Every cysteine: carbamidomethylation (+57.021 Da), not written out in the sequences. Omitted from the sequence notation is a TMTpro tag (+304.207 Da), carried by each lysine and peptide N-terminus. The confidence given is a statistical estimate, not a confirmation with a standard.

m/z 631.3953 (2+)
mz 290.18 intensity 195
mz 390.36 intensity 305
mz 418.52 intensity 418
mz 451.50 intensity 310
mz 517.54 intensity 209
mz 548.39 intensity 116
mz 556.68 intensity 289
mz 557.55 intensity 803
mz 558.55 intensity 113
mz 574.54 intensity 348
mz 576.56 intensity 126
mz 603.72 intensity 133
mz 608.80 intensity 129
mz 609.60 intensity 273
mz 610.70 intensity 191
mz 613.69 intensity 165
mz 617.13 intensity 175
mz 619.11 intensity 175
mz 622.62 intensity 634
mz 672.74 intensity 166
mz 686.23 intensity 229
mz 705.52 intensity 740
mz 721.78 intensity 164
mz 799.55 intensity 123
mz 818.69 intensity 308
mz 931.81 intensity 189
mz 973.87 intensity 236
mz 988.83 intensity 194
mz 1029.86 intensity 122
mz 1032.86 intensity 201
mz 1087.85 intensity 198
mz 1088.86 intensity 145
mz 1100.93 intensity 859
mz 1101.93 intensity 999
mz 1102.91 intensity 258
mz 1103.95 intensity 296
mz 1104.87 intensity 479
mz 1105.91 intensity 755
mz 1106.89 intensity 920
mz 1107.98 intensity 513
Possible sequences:
#1 GTIEILGVR	firm
Modifications: only the fixed ones; Calculated monoisotopic mass: 1260.7726 Da; Mass error: +2.7 ppm; Matched intensity: 27%; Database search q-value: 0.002; Organism: Homo sapiens; Order taken from the database: G1-T2
Ions assigned:
mz 290.18 intensity 195 "?"
mz 390.36 intensity 305 "?"
mz 418.52 intensity 418 "?"
mz 451.50 intensity 310 "?"
mz 517.54 intensity 209 "?"
mz 548.39 intensity 116 "a3"
mz 556.68 intensity 289 "?"
mz 557.55 intensity 803 "y5"
mz 558.55 intensity 113 "?"
mz 574.54 intensity 348 "?"
mz 576.56 intensity 126 "b3"
mz 603.72 intensity 133 "?"
mz 608.80 intensity 129 "?"
mz 609.60 intensity 273 "?"
mz 610.70 intensity 191 "?"
mz 613.69 intensity 165 "?"
mz 617.13 intensity 175 "?"
mz 619.11 intensity 175 "?"
mz 622.62 intensity 634 "prec-18^2+"
mz 672.74 intensity 166 "?"
mz 686.23 intensity 229 "?"
mz 705.52 intensity 740 "b4"
mz 721.78 intensity 164 "?"
mz 799.55 intensity 123 "y7"
mz 818.69 intensity 308 "b5"
mz 931.81 intensity 189 "b6"
mz 973.87 intensity 236 "?"
mz 988.83 intensity 194 "b7"
mz 1029.86 intensity 122 "?"
mz 1032.86 intensity 201 "?"
mz 1087.85 intensity 198 "b8"
mz 1088.86 intensity 145 "b8 13C"
mz 1100.93 intensity 859 "?"
mz 1101.93 intensity 999 "?"
mz 1102.91 intensity 258 "?"
mz 1103.95 intensity 296 "?"
mz 1104.87 intensity 479 "?"
mz 1105.91 intensity 755 "?"
mz 1106.89 intensity 920 "?"
mz 1107.98 intensity 513 "?"

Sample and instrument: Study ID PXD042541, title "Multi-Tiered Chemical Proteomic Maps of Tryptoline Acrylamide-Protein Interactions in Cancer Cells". Source organism: Homo sapiens. The sample: strain: Ramos; material: cells. Digested with trypsin. Frag. method: CID. Fragments were measured at unit resolution, so match them within 0.5 m/z.